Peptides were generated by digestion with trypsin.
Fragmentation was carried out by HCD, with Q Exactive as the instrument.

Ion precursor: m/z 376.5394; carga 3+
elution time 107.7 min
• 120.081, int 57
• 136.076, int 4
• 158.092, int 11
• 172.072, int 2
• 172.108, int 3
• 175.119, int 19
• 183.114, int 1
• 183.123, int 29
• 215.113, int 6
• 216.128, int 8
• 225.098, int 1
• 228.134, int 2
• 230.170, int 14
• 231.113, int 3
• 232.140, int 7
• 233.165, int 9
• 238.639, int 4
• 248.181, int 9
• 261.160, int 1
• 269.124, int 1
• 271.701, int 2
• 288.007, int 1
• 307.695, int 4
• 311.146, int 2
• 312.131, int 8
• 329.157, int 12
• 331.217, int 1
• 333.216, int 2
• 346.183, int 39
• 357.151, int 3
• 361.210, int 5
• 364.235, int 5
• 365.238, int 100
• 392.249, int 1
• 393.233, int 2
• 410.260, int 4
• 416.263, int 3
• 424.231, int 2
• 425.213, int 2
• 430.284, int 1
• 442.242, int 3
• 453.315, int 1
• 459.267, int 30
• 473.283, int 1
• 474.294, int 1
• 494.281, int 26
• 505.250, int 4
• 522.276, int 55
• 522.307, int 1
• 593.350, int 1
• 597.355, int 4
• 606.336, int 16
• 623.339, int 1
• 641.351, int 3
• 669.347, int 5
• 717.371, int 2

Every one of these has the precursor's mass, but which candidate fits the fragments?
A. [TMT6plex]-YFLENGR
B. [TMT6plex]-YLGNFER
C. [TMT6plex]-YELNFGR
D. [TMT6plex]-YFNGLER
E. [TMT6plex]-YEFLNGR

E

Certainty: confident
Marked peaks: {"365.238": "a1", "120.081": "F immonium", "522.276": "b2", "346.183": "y3", "459.267": "y4", "494.281": "a2", "175.119": "y1", "606.336": "y5", "230.170": "cleaved tag", "329.157": "y3-17", "158.092": "y1-17", "233.165": "int(FL-28)", "232.140": "y2", "215.113": "y2-17", "669.347": "b3", "136.076": "Y immonium", "442.242": "y4-17", "641.351": "a3", "172.072": "int(NG)", "717.371": "y6-18", "228.134": "int(LN)", "393.233": "b1", "261.160": "int(FL)"}